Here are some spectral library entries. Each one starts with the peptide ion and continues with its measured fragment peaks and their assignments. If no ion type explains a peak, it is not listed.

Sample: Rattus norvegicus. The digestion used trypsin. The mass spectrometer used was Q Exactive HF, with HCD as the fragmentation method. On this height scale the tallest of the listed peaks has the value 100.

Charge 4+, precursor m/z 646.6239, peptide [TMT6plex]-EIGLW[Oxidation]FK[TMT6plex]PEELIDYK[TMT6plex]
102.0556 Th / 8 <immonium E>,
120.0811 Th / 67 <immonium F>,
136.0758 Th / 32 <immonium Y>,
159.0922 Th / 9 <immonium W>,
199.1089 Th / 11 <internal-PE-CO>,
227.1028 Th / 21 <internal-PE>,
230.1702 Th / 48 <cleaved tag>,
270.1772 Th / 6 <y2++>,
356.1448 Th / 37 <internal-PEE>,
359.2140 Th / 8 <b1>,
376.2754 Th / 80 <y1>,
469.2330 Th / 11 <internal-PEEL>,
472.3008 Th / 9 <b2>,
505.3315 Th / 11 <internal-FK[TMT6plex]>,
529.3184 Th / 29 <b3>,
539.3393 Th / 68 <y2>,
614.4055 Th / 9 <a4>,
636.3586 Th / 6 <y3-H2O>,
642.4034 Th / 39 <b4>,
654.3666 Th / 100 <y3>,
665.9083 Th / 7 <b7-H2O++>,
674.9066 Th / 87 <b7++>,
767.4525 Th / 24 <y4>,
787.9556 Th / 10 <b9++>,
844.4855 Th / 14 <b5>,
852.4730 Th / 54 <b10++>,
909.0181 Th / 26 <b11++>
Certainty: strong